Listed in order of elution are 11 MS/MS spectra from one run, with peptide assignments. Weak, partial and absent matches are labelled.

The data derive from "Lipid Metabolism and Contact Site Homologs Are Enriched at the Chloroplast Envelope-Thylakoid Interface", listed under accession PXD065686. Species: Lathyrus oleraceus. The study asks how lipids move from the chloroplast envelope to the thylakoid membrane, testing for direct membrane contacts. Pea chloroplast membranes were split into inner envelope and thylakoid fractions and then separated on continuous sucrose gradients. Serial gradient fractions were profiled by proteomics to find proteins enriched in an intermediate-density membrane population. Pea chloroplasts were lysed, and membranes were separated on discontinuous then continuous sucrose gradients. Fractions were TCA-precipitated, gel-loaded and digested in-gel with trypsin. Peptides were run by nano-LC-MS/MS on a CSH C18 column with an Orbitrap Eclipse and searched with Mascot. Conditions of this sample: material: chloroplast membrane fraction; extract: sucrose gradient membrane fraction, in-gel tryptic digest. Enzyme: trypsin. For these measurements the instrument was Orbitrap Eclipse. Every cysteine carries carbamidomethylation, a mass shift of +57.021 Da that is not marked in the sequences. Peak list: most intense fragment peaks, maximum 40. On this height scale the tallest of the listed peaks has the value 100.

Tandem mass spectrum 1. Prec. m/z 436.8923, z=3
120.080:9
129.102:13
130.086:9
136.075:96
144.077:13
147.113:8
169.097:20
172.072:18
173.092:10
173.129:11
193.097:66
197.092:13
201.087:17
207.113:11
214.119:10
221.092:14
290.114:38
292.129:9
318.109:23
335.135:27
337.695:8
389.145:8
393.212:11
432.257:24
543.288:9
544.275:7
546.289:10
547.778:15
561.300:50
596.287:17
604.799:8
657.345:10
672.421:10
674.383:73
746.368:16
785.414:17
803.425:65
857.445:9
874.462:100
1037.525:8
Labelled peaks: no ion series assigned
Plausible peptides: unidentified
Seems to contain ions of: VNGYAEIEREK (3+, m/z 436.56): 147.113 -> y1, 214.119 -> b2, 432.257 -> y3, 561.300 -> y4, 674.383 -> y5, 803.425 -> y6, 874.462 -> y7, 1037.525 -> y8

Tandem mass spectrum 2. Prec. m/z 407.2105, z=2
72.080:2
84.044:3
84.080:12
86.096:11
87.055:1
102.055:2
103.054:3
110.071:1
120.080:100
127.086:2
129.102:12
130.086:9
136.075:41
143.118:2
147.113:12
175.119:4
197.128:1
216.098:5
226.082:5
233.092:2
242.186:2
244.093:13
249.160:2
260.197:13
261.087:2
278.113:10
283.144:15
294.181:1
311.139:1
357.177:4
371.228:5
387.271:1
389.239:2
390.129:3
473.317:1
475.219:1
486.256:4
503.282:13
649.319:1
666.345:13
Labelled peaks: no ion series assigned
Plausible peptides: unknown

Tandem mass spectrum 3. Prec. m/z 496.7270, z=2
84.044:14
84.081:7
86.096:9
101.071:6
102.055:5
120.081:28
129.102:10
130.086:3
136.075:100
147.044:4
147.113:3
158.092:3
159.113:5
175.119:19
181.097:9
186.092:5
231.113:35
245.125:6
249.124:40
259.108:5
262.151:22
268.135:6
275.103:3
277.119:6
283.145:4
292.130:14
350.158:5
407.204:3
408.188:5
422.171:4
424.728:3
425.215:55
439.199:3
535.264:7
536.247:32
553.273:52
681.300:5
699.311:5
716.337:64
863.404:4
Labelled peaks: 84.044 -> imm(E-H2O), 101.071 -> imm(Q), 102.055 -> a1, 120.081 -> imm(F), 136.075 -> imm(Y), 158.092 -> y1-NH3, 175.119 -> y1, 245.125 -> y2-NH3, 249.124 -> a2, 259.108 -> b2-H2O, 262.151 -> y2, 268.135 -> y4-H2O++, 277.119 -> b2, 292.130 -> internal YQ, 350.158 -> y5-NH3++, 407.204 -> y3-H2O, 408.188 -> y3-NH3, 422.171 -> b3-H2O, 425.215 -> y3, 439.199 -> internal FYQ, 535.264 -> y4-H2O, 536.247 -> y4-NH3, 553.273 -> y4, 699.311 -> y5-NH3, 716.337 -> y5, 863.404 -> y6
Plausible peptides:
1. EFYQYSR (confidence 99%)

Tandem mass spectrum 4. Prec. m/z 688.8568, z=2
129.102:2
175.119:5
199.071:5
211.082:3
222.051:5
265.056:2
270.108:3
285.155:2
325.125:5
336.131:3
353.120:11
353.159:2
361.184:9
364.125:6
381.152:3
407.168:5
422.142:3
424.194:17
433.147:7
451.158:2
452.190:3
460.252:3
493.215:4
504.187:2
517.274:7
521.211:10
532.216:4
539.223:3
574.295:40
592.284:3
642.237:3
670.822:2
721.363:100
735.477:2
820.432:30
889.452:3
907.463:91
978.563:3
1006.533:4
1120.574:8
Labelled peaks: no ion series assigned
Plausible peptides: no confident match

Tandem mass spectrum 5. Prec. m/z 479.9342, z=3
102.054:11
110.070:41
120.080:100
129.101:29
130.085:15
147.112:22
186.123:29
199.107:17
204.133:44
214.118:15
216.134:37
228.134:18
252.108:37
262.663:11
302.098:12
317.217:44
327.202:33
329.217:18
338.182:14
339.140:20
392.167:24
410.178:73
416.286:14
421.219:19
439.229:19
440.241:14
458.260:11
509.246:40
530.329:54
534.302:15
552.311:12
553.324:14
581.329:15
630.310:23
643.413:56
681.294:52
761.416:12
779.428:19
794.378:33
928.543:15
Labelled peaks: no ion series assigned
Plausible peptides: unidentified

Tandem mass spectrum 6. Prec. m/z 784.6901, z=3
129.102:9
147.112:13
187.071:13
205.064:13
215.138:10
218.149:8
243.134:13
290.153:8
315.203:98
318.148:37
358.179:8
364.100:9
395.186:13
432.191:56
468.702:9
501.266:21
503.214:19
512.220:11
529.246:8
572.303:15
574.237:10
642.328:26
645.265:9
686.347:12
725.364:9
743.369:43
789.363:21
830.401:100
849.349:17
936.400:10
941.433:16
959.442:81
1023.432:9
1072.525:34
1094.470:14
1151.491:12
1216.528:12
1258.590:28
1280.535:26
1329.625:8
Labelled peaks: no ion series assigned
Plausible peptides: unassigned

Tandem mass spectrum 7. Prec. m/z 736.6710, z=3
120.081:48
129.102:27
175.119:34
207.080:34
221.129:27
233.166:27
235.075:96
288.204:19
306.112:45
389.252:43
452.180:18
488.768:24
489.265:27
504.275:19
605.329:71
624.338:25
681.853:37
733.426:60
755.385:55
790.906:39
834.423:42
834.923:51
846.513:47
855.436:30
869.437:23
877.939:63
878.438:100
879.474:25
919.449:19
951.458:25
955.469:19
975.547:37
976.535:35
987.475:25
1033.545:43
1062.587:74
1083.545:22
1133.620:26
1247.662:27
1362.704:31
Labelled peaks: no ion series assigned
Plausible peptides: not identified
Seems to contain ions of: M[Oxidation]SAM[Oxidation]SSAFDNASELKTDLTR (3+, m/z 736.34): 175.119 -> y1, 235.075 -> b2, 306.112 -> b3, 389.252 -> y3, 504.275 -> y4, 605.329 -> y5, 975.547 -> y8, 1133.620 -> y10, 1247.662 -> y11

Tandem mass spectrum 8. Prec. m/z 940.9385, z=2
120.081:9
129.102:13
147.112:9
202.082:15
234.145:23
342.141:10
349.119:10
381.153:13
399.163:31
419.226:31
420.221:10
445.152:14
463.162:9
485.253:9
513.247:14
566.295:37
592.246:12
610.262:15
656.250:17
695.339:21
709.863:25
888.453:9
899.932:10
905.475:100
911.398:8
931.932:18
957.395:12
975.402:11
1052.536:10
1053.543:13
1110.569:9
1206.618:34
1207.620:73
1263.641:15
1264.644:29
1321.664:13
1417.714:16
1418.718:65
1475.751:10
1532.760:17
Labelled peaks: no ion series assigned
Plausible peptides: no reliable match

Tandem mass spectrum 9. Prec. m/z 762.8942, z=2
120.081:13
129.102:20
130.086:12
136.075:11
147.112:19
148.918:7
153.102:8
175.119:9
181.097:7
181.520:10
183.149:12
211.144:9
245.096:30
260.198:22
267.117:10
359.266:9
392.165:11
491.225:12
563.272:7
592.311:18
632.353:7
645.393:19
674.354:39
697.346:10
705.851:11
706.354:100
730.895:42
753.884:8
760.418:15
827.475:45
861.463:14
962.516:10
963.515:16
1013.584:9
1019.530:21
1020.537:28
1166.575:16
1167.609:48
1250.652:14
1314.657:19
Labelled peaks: no ion series assigned
Plausible peptides: none found
Seems to contain ions of: LPM[Oxidation]FGTTDASQVLK (2+, m/z 762.39): 147.112 -> y1, 211.144 -> b2, 260.198 -> y2, 359.266 -> y3, 645.393 -> y6, 760.418 -> y7, 861.463 -> y8, 962.516 -> y9

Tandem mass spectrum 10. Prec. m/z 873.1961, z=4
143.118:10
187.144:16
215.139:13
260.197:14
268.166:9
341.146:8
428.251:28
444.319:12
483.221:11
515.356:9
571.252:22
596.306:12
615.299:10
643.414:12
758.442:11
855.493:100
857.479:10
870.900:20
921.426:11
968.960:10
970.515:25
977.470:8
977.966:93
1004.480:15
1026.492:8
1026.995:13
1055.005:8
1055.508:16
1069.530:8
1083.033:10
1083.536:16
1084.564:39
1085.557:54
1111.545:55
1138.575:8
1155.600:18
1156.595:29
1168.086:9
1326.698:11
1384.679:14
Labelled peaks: no ion series assigned
Plausible peptides: unassigned

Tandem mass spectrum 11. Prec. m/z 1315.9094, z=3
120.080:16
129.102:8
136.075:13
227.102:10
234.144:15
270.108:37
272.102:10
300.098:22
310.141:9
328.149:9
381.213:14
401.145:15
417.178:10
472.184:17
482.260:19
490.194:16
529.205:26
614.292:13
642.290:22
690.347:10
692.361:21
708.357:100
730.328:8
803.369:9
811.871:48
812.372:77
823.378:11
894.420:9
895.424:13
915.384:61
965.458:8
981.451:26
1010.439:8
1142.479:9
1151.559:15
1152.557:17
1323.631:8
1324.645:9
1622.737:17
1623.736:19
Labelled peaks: no ion series assigned
Plausible peptides: unknown